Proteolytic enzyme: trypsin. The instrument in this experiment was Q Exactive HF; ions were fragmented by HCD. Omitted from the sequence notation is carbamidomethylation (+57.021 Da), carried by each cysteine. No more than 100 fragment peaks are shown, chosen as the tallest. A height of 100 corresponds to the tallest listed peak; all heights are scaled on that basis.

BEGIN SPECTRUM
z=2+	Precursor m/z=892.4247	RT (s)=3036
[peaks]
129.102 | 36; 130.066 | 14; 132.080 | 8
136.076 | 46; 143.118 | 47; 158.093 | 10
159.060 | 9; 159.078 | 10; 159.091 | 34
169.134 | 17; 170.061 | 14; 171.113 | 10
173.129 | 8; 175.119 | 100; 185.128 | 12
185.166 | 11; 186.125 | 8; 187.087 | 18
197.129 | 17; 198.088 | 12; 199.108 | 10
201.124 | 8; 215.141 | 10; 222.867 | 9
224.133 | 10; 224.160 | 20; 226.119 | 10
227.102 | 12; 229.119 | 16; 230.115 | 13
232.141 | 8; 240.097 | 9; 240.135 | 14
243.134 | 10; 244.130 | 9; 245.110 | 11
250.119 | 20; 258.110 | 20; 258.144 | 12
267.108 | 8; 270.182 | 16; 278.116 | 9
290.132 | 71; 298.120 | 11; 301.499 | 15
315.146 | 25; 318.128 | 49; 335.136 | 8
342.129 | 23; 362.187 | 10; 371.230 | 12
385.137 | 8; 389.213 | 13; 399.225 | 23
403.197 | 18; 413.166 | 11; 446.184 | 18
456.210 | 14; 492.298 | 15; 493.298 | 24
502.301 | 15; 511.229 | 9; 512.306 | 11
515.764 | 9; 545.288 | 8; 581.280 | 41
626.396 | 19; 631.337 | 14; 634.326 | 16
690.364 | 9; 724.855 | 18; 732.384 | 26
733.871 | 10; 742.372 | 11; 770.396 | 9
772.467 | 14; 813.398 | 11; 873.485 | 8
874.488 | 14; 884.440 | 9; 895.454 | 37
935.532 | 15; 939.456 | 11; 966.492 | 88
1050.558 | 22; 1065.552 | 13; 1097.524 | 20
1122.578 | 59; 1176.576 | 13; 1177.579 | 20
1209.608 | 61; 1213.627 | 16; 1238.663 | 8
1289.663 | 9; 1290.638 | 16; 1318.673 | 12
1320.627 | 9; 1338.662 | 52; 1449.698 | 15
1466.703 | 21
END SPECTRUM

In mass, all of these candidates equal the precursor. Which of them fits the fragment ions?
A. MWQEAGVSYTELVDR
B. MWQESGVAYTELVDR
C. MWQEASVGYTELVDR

Result: B, MWQESGVAYTELVDR.

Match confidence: high, 99%
What each peak is:
- Imm-Y, 136.076
- VA-CO internal, 143.118
- y1-NH3, 158.093
- Imm-W, 159.091
- VA internal, 171.113
- y1, 175.119
- EL-CO internal, 215.141
- SGV-H2O internal, 226.119
- QE-CO internal, 230.115
- QE-H2O internal, 240.097
- EL internal, 243.134
- SGV internal, 244.130
- QE internal, 258.110
- a2, 290.132
- WQ internal, 315.146
- b2, 318.128
- y3, 389.213
- b3, 446.184
- y4, 502.301
- y5, 631.337
- y13-H2O^2, 724.855
- y6, 732.384
- y13^2, 733.871
- y7, 895.454
- y8, 966.492
- y9, 1065.552
- y10, 1122.578
- y11, 1209.608
- y12-H2O, 1320.627
- y12, 1338.662
- y13-NH3, 1449.698
- y13, 1466.703